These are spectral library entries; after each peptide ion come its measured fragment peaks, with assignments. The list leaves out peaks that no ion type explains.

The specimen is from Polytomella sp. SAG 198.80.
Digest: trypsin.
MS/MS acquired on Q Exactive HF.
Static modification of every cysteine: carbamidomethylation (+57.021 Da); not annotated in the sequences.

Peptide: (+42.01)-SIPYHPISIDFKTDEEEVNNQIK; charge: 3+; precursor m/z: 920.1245
110.07 5 imm. H
120.08 4 imm. F
129.10 9 y1-H2O
136.08 5 imm. Y
243.13 5 b2
340.19 5 b3
398.18 16 int(PYH)
502.30 5 y4
612.31 7 a5
616.34 16 y5
640.31 17 b5
695.35 8 int(PYHPIS)
715.41 9 y6
844.44 19 y7
955.47 15 y8-H2O
973.50 20 y8
1051.51 13 y18-NH3²⁺
1060.02 70 y18²⁺
1102.52 17 y9
1165.58 69 b10
1217.56 46 y10
1318.60 100 y11
Conf.: 0.99

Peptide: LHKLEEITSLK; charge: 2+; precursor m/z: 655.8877
110.07 4 imm. H
129.10 8 y1-H2O
130.09 2 y1-NH3
147.11 5 y1
223.16 4 a2
251.15 17 b2
266.16 3 int(HK)
347.23 3 y3
379.25 3 b3
448.28 7 y4
492.33 2 b4
530.81 5 y9²⁺
599.35 28 y10²⁺
690.40 6 y6
750.41 4 b6
819.45 18 y7
914.51 14 y8-H2O
932.54 67 y8
1042.61 7 y9-H2O
1051.58 7 b9
1060.63 100 y9
Conf.: 0.99

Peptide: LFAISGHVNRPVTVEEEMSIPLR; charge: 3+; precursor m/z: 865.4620
233.16 2 a2
261.16 5 b2
332.20 5 b3
368.23 1 y3-NH3
385.26 2 y3
585.37 1 y5
716.41 4 y6
845.45 5 y7
885.46 12 y15²⁺
935.00 15 y16²⁺
974.49 6 y8
1003.53 14 y17²⁺
1032.04 36 y18²⁺
1066.54 9 y19-H2O²⁺
1075.55 100 y19²⁺
1085.52 2 y9-H2O
1103.54 9 y9
1132.09 33 y20²⁺
1167.61 60 y21²⁺
1202.60 7 y10
1499.76 12 y13
Conf.: 0.99

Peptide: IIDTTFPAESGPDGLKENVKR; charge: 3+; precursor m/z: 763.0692
175.12 2 y1
199.18 6 a2
227.18 2 b2
298.14 3 int(PAE)
300.12 4 int(DTT-H2O)
318.13 1 int(DTT)
342.20 2 b3
385.17 1 int(PAES)
472.29 1 y8²⁺
516.32 3 y4
526.29 1 b5-H2O
606.84 4 y11²⁺
645.37 5 y5
650.35 9 y12²⁺
705.87 4 y13-H2O²⁺
714.87 9 y13²⁺
750.39 8 y14²⁺
773.46 7 y6
789.91 12 y15-H2O²⁺
798.92 100 y15²⁺
863.44 5 y16-H2O²⁺
872.45 29 y16²⁺
886.54 1 y7
922.97 4 y17²⁺
943.57 37 y8
973.49 4 y18²⁺
1022.00 4 y19-H2O²⁺
1031.02 15 y19²⁺
1155.65 26 y10
1212.67 29 y11
1299.70 40 y12
1428.72 13 y13
1499.78 18 y14
1596.83 73 y15
Conf.: 0.99

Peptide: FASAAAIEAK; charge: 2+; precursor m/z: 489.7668
120.08 41 imm. F
129.10 11 y1-H2O
130.09 3 y1-NH3
147.11 6 y1
159.08 3 int(AS)
191.12 29 a2
200.14 2 y2-H2O
212.10 3 int(ASA-H2O)
218.15 13 y2
219.11 14 b2
230.11 8 int(ASA)
288.13 6 b3-H2O
301.15 23 int(ASAA)
306.15 3 b3
314.17 4 int(AIE)
327.20 2 int(AAAI)
329.18 13 y3-H2O
347.19 15 y3
359.17 2 b4-H2O
385.21 6 int(AAIE)
460.27 11 y4
531.31 22 y5
602.35 55 y6
673.39 21 y7
760.42 100 y8
831.45 26 y9
Conf.: 0.99